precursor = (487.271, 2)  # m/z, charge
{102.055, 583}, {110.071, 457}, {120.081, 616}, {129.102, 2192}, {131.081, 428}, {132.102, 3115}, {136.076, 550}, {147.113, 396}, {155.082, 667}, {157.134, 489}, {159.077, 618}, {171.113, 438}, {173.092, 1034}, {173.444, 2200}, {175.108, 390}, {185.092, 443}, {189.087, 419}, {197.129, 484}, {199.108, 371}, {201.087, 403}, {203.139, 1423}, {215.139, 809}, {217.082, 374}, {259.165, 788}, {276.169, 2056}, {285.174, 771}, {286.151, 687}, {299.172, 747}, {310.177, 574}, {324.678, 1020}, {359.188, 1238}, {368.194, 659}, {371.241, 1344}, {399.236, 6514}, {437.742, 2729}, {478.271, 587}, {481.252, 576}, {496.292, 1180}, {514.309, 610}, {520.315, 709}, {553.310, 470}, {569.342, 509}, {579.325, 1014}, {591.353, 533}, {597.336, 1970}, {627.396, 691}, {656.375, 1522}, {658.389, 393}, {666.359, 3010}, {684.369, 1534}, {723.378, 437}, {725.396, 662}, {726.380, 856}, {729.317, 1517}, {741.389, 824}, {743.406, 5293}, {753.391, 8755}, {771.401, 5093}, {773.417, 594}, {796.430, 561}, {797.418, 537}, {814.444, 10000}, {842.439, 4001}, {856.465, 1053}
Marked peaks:
y1+ 132.102
y2+ 203.139
b2+ 286.151
b3+ 399.236
b4+ 496.292
b5+ 597.336
b5++ 299.172
b6+ 684.369
b7+ 771.401
b8+ 842.439
b5-H2O+ 579.325
b6-H2O+ 666.359
b7-H2O+ 753.391
a3+ 371.241
a5+ 569.342
a6+ 656.375
a7+ 743.406
a8+ 814.444
internal-SA-CO 131.081
internal-SA 159.077
internal-PT-CO 171.113
internal-TS 189.087
internal-PT 199.108
immonium E 102.055
Proposed peptide: RELPTSSAI, 0.99
Modifications: none
Chemical formula: C41H72N12O15
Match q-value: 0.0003
Protein: Tyrosine-protein phosphatase non-receptor type 13 (PTPN13, Q12923)
Location: 366-374
Residues the ladder does not order: R1-E2

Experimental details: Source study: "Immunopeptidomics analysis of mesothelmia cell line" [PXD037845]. Species of origin: Homo sapiens. No protease was used to prepare these peptides. Instrument | Orbitrap Fusion.